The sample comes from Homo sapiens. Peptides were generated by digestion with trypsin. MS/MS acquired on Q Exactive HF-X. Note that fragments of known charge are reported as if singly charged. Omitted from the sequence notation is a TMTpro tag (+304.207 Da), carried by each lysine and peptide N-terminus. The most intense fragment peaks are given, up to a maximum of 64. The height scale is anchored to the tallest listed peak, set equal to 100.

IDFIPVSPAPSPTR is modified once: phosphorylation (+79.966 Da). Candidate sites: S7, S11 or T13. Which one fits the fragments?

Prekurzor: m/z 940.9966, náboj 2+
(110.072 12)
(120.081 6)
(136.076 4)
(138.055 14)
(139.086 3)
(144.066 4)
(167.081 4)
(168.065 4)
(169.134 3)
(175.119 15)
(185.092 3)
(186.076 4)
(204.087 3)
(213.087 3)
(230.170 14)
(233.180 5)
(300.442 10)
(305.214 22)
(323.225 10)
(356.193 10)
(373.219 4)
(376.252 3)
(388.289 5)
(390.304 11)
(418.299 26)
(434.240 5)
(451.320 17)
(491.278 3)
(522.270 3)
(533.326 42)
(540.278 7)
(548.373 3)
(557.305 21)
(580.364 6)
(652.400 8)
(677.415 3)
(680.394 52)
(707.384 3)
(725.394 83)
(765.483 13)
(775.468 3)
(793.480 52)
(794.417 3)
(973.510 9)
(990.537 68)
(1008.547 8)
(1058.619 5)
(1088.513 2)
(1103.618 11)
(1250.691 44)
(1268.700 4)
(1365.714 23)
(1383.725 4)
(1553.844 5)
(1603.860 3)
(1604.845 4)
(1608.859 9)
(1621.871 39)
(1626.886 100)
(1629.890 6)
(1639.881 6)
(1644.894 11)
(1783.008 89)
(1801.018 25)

y5+ at 557.305 and y7+ at 725.394 can be matched with the modification on S7, but not with it on S11. Putting the modification on S7 matches y3+ at 373.219, y5+ at 557.305 and y7+ at 725.394; putting it on T13 does not. The peptide is IDFIPVS(+79.97)PAPSPTR, with the modification on S7.

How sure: 99%
Marked peaks:
120.08	imm(F)
167.08	internal PS-H2O
175.12	y1+
185.09	internal PS
305.21	whole tag
356.19	y3-NH3+
373.22	y3+
390.30	a1+
418.30	b1+
533.33	b2+
540.28	y5-NH3+
557.31	y5+
652.40	a3+
680.39	b3+
707.38	y7-H2O+
725.39	y7+
765.48	a4+
775.47	b4-H2O+
793.48	b4+
794.42	y8-H3PO4+
990.54	y10-H3PO4+
1058.62	b7-H3PO4+
1088.51	y10+
1103.62	y11-H3PO4+
1250.69	y12-H3PO4+
1365.71	y13-H3PO4+